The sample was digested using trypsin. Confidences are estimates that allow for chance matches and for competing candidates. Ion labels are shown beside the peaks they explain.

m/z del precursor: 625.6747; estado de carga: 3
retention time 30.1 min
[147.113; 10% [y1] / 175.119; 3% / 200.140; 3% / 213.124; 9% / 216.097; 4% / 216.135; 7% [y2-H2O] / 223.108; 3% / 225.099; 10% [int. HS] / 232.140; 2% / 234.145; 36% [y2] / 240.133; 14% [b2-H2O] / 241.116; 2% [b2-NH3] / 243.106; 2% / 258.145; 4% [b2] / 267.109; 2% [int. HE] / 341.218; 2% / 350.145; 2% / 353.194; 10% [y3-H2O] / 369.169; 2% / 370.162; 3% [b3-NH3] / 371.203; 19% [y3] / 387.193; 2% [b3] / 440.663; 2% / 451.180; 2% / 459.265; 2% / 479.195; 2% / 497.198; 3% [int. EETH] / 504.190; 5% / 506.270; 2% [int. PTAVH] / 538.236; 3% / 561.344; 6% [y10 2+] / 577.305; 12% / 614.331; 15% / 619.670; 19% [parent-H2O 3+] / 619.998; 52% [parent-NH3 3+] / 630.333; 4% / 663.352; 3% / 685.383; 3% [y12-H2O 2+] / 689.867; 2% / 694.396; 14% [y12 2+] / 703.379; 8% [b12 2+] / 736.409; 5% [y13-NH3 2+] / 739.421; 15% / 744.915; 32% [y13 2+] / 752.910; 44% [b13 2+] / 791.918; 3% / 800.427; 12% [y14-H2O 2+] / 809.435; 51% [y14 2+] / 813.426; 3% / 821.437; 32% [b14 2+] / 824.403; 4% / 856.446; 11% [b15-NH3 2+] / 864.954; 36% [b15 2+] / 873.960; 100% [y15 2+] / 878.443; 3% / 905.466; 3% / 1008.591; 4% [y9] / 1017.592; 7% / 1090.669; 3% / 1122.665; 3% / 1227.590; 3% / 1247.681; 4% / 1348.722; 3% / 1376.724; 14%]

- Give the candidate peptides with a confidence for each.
  KEETHEILRPTAVHSK - 99%

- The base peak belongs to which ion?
  For m/z 873.960, the assignment is y15 2+: the last 15 residues (EETHEILRPTAVHSK), charge 2+.

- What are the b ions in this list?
  b2, b3, b12, b13, b14 and b15.

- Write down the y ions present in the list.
  y1, y2, y3, y9, y10, y12, y13, y14 and y15.